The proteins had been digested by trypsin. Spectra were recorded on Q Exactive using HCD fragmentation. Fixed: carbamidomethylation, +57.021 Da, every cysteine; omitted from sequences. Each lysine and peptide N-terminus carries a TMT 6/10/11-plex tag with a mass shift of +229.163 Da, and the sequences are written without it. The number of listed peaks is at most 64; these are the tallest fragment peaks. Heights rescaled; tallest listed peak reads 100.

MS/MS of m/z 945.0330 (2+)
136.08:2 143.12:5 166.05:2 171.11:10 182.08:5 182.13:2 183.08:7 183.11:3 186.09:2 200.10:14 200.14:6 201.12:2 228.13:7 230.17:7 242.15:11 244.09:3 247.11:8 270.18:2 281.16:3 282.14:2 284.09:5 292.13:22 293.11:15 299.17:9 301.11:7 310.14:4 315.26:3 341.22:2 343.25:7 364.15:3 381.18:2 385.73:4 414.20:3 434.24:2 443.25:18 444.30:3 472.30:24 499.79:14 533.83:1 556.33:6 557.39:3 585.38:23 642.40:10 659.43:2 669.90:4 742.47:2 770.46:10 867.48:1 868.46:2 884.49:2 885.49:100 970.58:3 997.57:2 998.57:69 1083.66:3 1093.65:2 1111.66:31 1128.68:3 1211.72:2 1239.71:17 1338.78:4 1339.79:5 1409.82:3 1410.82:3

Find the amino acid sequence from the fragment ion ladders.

The neutral mass calculated from the precursor m/z 945.0330 and charge 2+ is 1888.051 Da.

Start at 19.018 (water plus a proton) and follow the y series from the C-terminus:
y1 182.08: +163.06 = Y
y2 310.14: +128.06 = Q
y3 381.18: +71.04 = A
What remains between the final y ion and the whole peptide (MH+)? 1507.88 = an open gap

The b ladder begins at 1.007 (a proton) and is read from the N-terminus:
b1 343.25: +342.24 = L/I with the terminal +229.16
b2 472.30: +129.05 = E
b3 585.38: +113.08 = L/I
b4 642.40: +57.02 = G
b5 770.46: +128.06 = Q
b6 885.49: +115.03 = D
b7 998.57: +113.08 = L/I
b8 1111.66: +113.09 = L/I
b9 1239.71: +128.05 = Q
b10 1338.78: +99.07 = V
b11 1409.82: +71.04 = A

The complement of y 381.18 lies 99.07 from b 1409.82: V

The peptide assignment is LEIGQDLIQVAVAQY, for which the calculated mass is 1888.051 Da. Note that the steps do not separate L from I.

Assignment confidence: 99%
Fragment ions: b6 885.49 | b7 998.57 | b8 1111.66 | b2 472.30 | b3 585.38 | y2-H2O 292.13 | b9 1239.71 | y2-NH3 293.11 | int AQ 200.10 | int IQ 242.15 | b4 642.40 | int IG 171.11 | b5 770.46 | int IGQ 299.17 | int GQD 301.11 | b1 343.25 | int QV 228.13 | intact tag 230.17 | int QV-CO 200.14 | int IG-CO 143.12 | y1 182.08 | b10 iso1 1339.79 | b10 1338.78 | y2 310.14 | a7 970.58 | a8 1083.66 | b11 iso1 1410.82 | int IGQD 414.20 | a2 444.30 | y3-NH3 364.15 | a1 315.26 | int QD 244.09 | b11 1409.82 | a3 557.39 | int IQV 341.22 | a5 742.47 | int GQ 186.09 | a9 1211.72 | Imm-Y 136.08 | b6-NH3 868.46 | int VAV 270.18 | b8-H2O 1093.65 | y3 381.18 | b6-H2O 867.48